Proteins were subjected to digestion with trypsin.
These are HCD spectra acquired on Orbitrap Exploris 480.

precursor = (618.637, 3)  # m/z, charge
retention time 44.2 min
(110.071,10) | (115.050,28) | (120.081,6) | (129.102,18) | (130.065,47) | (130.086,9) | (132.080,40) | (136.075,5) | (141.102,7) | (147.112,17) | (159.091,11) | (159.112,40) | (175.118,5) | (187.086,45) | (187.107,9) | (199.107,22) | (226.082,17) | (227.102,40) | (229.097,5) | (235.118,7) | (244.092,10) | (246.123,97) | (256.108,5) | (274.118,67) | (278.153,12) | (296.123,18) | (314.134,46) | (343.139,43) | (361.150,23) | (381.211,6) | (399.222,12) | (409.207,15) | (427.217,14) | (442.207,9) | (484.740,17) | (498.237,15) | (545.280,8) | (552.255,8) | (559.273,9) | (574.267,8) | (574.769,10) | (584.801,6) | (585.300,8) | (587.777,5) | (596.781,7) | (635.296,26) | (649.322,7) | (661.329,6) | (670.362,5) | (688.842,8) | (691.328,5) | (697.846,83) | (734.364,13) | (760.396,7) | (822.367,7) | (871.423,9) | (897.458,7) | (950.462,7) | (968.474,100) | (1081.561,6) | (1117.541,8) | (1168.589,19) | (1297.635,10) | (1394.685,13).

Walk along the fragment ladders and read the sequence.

For precursor m/z 618.637 and charge 3+: neutral mass 1852.889 Da.

From a start of water plus a proton (19.018), the y ions read from the C-terminal end:
y1 147.112: +128.094 = K
y2 278.153: +131.041 = M
y4 498.237: +220.084 = a gap that could be G + Y
y5 635.296: +137.059 = H
y6 734.364: +99.068 = V
y7 871.423: +137.059 = H
y8 968.474: +97.051 = P
y9 1081.561: +113.087 = L/I
y10 1168.589: +87.028 = S
y11 1297.635: +129.046 = E
y12 1394.685: +97.050 = P
Beyond the last y ion, up to the whole peptide (MH+): 459.21 = a stretch of undetermined residues

The b ions, taken from the N-terminus, build up from a proton (1.007):
b2 274.118: +273.111 = a gap that could be C(+57.02) + L/I, or S + W
b3 361.150: +87.032 = S

Between the cleavages of b 361.150 and y 1394.685, by the precursor mass: 99.07 = V

Partial sequence: [273.111]SVPESLPHVH[220.084]MK. Any L could be I.

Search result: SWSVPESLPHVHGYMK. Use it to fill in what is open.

273.111: SW, 273.111 by calculation
220.084: GY, 220.085 by calculation
Total: 1852.893 Da calculated, 1852.889 Da from the precursor.

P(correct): 99%
Peak labels:
110.071 → Imm-H
129.102 → y1-H2O
130.086 → y1-NH3
136.075 → Imm-Y
147.112 → y1
159.091 → Imm-W
159.112 → int. SV-CO
187.107 → int. SV
199.107 → int. PE-CO
227.102 → int. PE
235.118 → int. PH
246.123 → a2
256.108 → b2-H2O
274.118 → b2
278.153 → y2
296.123 → int. PES-H2O
314.134 → int. PES
343.139 → b3-H2O
361.150 → b3
427.217 → int. PESL
442.207 → b4-H2O
484.740 → y8 2+
498.237 → y4
584.801 → y10 2+
585.300 → y10 2+ iso1
635.296 → y5
649.322 → y11 2+
661.329 → int. PESLPH
688.842 → y12-H2O 2+
691.328 → int. PHVHGY
697.846 → y12 2+
734.364 → y6
871.423 → y7
968.474 → y8
1081.561 → y9
1168.589 → y10
1297.635 → y11
1394.685 → y12